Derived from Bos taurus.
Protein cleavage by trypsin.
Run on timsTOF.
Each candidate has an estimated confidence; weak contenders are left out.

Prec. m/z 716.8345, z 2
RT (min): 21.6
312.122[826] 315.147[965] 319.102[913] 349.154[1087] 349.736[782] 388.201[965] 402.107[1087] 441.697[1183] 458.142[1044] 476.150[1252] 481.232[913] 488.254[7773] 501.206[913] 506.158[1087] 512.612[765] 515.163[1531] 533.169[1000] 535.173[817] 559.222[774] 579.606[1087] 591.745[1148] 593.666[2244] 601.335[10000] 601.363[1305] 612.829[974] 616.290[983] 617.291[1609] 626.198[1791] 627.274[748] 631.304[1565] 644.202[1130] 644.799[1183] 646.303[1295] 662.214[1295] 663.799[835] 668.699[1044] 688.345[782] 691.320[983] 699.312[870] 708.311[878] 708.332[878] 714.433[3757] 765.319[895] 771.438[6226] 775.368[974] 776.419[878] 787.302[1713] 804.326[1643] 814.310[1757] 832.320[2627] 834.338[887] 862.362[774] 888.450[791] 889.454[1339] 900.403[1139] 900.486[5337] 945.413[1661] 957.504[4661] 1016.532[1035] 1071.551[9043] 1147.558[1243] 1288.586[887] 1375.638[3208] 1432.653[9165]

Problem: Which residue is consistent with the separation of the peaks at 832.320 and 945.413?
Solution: The residue mass of leucine or isoleucine (L/I) is 113.084, which matches the gap of 113.093.

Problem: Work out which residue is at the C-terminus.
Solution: It is arginine (R).

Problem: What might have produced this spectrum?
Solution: GSGC[+57.0215]GGGEGLLGQQR
Estimated probability: 0.99

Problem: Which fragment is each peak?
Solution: 601.335 (y5), 1432.653 (precursor), 1071.551 (y11), 488.254 (y4), 771.438 (y7), 900.486 (y8), 957.504 (y9), 714.433 (y6), 1375.638 (y14), 832.320 (b10), 814.310 (b10-H2O), 945.413 (b11), 804.326 (a10), 515.163 (b7-H2O), 662.214 (b8), 476.150 (b6), 644.799 (y13²⁺), 644.202 (b8-H2O), 458.142 (b6-H2O), 533.169 (b7), 616.290 (y12²⁺), 1288.586 (y13), 708.311 (precursor-NH3²⁺)

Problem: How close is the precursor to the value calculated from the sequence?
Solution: A theoretical m/z of 716.8335 puts the error at +1.4 ppm.